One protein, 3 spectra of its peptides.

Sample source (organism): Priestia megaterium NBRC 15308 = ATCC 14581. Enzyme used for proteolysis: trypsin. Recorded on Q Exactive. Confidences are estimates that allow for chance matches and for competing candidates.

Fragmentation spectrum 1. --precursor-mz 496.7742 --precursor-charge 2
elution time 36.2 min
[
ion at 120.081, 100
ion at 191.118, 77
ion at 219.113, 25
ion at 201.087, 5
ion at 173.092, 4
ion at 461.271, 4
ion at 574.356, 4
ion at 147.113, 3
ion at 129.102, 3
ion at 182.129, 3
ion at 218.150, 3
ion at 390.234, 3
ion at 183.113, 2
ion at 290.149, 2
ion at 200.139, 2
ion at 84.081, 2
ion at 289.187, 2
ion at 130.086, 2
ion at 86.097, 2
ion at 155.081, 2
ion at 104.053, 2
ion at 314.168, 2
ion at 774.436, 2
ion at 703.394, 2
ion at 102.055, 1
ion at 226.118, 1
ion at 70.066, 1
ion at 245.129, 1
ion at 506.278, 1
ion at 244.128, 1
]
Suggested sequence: AFAELATAAK
Chance of being right: 99%
Peak identities: 147.11 y1; 218.15 y2; 289.19 y3; 390.23 y4; 461.27 y5; 574.36 y6; 703.39 y7; 774.44 y8; 219.11 b2; 290.15 b3; 129.10 y1-H2O; 130.09 y1-NH3; 200.14 y2-H2O; 191.12 a2; 155.08 int AT-H2O; 173.09 int AT; 201.09 int AE; 226.12 int ATA-H2O; 244.13 int ATA; 314.17 int AEL; 84.08 immonium K-NH3; 86.10 immonium L/I; 102.06 immonium E; 120.08 immonium F

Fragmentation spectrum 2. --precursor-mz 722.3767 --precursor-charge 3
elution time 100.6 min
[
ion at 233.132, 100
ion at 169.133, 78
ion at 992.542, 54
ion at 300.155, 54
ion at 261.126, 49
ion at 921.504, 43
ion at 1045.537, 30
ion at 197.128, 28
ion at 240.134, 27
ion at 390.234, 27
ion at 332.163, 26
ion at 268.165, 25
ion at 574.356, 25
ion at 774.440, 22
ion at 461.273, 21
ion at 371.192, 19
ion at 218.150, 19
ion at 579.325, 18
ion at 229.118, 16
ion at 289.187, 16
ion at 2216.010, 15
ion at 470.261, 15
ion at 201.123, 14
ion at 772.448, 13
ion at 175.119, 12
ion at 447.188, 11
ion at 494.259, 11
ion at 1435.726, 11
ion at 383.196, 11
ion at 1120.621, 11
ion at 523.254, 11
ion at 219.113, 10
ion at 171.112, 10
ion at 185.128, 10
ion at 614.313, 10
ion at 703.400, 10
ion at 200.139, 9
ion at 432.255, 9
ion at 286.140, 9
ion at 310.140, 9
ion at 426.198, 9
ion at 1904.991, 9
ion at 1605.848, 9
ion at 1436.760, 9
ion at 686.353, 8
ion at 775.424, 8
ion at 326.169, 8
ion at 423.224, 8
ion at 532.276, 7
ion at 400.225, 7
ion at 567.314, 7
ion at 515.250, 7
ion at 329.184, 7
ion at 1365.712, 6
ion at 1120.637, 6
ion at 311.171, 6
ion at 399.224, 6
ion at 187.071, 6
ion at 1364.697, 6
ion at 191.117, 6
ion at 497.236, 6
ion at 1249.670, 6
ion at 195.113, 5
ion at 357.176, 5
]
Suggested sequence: M(ox)LADLAVADEKAFAELATAAK
Chance of being right: 99%
Peak identities: 218.15 y2; 289.19 y3; 390.23 y4; 461.27 y5; 574.36 y6; 703.40 y7; 774.44 y8; 921.50 y9; 992.54 y10; 1120.64 y11; 1249.67 y12; 1364.70 y13; 1435.73 y14; 1605.85 y16; 1904.99 y19; 261.13 b2; 332.16 b3; 447.19 b4; 200.14 y2-H2O; 201.12 y2-NH3; 197.13 b2-CH4SO; 268.17 b3-CH4SO; 567.31 b6-CH4SO; 233.13 a2; 171.11 int AV; 185.13 int LA; 187.07 int AD; 191.12 int AF-CO; 219.11 int AF; 229.12 int DL; 286.14 int VAD; 300.16 int LAD; 311.17 int EKA-H2O; 329.18 int EKA; 357.18 int AVAD; 371.19 int ADLA; 399.22 int DLAV; 1365.71 y13 isotope

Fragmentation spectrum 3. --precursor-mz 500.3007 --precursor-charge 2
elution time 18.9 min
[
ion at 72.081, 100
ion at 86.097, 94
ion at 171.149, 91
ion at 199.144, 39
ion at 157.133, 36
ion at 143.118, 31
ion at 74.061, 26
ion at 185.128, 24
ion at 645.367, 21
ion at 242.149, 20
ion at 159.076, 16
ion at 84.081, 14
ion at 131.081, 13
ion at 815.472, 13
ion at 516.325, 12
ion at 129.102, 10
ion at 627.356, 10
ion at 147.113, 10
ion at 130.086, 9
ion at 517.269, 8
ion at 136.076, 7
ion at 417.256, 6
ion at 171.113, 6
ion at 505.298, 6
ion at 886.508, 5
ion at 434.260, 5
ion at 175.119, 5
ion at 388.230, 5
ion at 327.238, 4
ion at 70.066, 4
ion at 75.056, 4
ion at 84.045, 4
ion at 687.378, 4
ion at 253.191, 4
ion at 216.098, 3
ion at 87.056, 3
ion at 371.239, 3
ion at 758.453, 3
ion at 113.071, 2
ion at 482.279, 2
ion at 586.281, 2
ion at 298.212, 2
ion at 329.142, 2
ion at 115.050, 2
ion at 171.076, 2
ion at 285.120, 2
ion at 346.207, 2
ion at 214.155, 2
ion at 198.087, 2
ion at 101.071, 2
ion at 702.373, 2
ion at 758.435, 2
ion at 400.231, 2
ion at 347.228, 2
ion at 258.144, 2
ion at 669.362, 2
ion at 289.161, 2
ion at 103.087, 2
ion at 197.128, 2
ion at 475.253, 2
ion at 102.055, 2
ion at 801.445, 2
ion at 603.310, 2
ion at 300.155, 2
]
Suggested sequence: LAGIEVNRK
Chance of being right: 99%
Peak identities: 147.11 y1; 417.26 y3; 516.33 y4; 645.37 y5; 758.45 y6; 815.47 y7; 886.51 y8; 185.13 b2; 242.15 b3; 129.10 y1-H2O; 130.09 y1-NH3; 400.23 y3-NH3; 627.36 y5-H2O; 157.13 a2; 214.16 a3; 143.12 int GI-CO; 171.11 int GI; 300.16 int GIE; 72.08 immonium V; 84.05 immonium E-H2O; 84.08 immonium K-NH3; 86.10 immonium L/I; 87.06 immonium N; 102.06 immonium E
Likely also present: TGGNYASSLK/2 at m/z 499.25, with 159.08 b2; 216.10 b3; 347.23 y3; 434.26 y4; 505.30 y5

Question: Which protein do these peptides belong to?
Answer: Large ribosomal subunit protein bL20 (rplT, A0A0B6AUA3).

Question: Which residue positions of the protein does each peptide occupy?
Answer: LAGIEVNRK (85-93), MLADLAVADEKAFAELATAAK (94-114), AFAELATAAK (105-114).

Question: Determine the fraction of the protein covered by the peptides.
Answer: 25% of the protein: 30 of 119 residues.